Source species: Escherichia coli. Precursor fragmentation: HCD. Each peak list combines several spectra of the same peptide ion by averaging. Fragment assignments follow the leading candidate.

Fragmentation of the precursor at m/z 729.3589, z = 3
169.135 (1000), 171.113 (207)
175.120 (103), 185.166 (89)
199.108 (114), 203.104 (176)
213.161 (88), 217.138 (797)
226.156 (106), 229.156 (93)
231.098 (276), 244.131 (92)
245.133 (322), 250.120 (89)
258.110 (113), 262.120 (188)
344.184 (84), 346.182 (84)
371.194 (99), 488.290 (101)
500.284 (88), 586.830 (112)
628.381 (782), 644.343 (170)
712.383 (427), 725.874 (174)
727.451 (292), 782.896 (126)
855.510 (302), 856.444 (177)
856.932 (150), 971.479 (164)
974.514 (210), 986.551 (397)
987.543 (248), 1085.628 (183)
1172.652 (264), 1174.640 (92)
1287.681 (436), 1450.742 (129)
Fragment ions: y5 = 628.381 | y6 +V = 727.451 | y7 +Q = 855.510 | y8 +M = 986.551 | y9 +V = 1085.628 | y10 +S = 1172.652 | y10^2 = 586.830 | y11 +N(+0.98) = 1287.681 | y11^2 = 644.343 | y12 +Y = 1450.742 | y12^2 = 725.874 | y13^2 +N = 782.896 | y16^2 +TEF = 971.479 | b2 +LM = 245.133 | b3 +T = 346.182 | a2 = 217.138 | int TE-CO = 203.104 | int TE = 231.098 | int FN = 262.120 | y8 iso1 = 987.543
Candidate: LMTEFNYN(+0.98)SVMQVPRVEK
How sure: 0.99
Theoretical neutral mass: 2185.0548 Da
Bond coverage: 11 of 17
Source protein: Large ribosomal subunit protein uL5 (rplE, P62399)
Residues: 16-33
Species: Escherichia coli
Stretches of unproven order: L1-M2, E4-F5, P14-K18